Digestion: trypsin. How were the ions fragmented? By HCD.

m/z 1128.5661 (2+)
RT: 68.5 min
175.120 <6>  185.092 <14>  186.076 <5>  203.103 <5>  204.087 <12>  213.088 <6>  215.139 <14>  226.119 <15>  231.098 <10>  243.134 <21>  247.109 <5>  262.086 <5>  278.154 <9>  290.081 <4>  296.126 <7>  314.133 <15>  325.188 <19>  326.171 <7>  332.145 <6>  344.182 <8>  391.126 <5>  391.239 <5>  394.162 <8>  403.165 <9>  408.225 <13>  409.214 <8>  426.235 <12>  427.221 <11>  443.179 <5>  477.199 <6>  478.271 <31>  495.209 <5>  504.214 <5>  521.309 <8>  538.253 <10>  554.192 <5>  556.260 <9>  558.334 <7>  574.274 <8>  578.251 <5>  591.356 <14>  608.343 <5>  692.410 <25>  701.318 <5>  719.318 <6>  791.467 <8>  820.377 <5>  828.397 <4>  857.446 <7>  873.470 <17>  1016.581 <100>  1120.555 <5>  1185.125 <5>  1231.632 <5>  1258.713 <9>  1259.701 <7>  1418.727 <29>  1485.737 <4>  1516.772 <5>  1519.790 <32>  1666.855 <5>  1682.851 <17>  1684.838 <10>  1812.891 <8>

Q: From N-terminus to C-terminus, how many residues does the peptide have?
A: 19 residues in total.

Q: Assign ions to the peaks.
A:
y(9)	1016.581
y(13)	1519.790
y(4)	478.271
y(12)	1418.727
y(6)	692.410
b(2)	243.134
int PQV	325.188
y(14)	1682.851
int PQ	226.119
int ETT-H2O	314.133
int TT-H2O	185.092
a(2)	215.139
y(5)	591.356
int PQVT	426.235
b(4)-H2O	427.221
int ET	231.098
int C(cam)EL	403.165
y(11)	1258.713
y(2)	278.154
b(5)-H2O	556.260
b(3)	344.182
b(5)	574.274
int TEY	394.162
y(7)	791.467
b(3)-H2O	326.171
int ETT	332.145
int ET-H2O	213.088
b(6)-H2O	719.318
int TC(cam)EL	504.214
y(3)	391.239
int TC(cam)	262.086
int EYTC(cam)	554.192
int TT	203.103
int TC(cam)E	391.126
b(7)-H2O	820.377
int TTEY	495.209
int C(cam)E	290.081

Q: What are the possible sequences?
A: {"LETTEYTC(cam)ELPQVTISLMK": "99%"}